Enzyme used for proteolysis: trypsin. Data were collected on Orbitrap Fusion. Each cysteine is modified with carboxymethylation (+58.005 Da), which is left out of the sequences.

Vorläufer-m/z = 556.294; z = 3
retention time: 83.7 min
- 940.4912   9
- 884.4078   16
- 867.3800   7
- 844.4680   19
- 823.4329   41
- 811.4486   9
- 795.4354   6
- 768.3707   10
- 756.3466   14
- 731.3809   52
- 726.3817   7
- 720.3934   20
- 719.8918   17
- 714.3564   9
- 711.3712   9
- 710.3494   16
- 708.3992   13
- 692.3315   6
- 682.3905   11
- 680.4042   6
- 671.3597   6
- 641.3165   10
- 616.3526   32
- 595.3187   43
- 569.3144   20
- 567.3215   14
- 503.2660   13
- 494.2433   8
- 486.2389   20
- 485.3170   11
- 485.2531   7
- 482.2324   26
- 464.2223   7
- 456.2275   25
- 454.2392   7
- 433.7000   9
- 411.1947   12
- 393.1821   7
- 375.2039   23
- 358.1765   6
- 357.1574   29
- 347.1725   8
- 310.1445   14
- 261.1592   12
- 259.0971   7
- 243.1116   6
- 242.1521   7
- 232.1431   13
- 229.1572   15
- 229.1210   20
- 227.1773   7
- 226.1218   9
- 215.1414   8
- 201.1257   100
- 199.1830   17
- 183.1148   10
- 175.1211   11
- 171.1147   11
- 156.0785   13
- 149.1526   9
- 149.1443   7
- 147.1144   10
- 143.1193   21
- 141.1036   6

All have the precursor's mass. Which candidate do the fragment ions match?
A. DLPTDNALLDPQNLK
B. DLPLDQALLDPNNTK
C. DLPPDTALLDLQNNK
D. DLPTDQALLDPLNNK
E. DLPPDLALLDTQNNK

Best fit: C
Matching b and y ions: 4 for A, 4 for B, 12 for C, 6 for D and 7 for E.

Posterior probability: 0.99
Ion assignments: 147.1144: y1 +K, 261.1592: y2 +N, 375.2039: y3 +N, 503.2660: y4 +Q, 616.3526: y5 +L, 731.3809: y6 +D, 844.4680: y7 +L, 671.3597: y12 2+, 719.8918: y13 2+ +P, 229.1210: b2 +DL, 710.3494: b7, 823.4329: b8 +L, 358.1765: y3-NH3, 485.2531: y4-H2O, 486.2389: y4-NH3, 714.3564: y6-NH3, 711.3712: y13-NH3 2+, 692.3315: b7-H2O, 201.1257: a2, 795.4354: a8, 199.1830: internal-LL-CO, 227.1773: internal-LL, 242.1521: internal-LQ, 243.1116: internal-QN, 310.1445: internal-PPD, 357.1574: internal-QNN, 411.1947: internal-PPDT, 482.2324: internal-PPDTA, 595.3187: internal-PPDTAL, 720.3934: y13 2+ isotope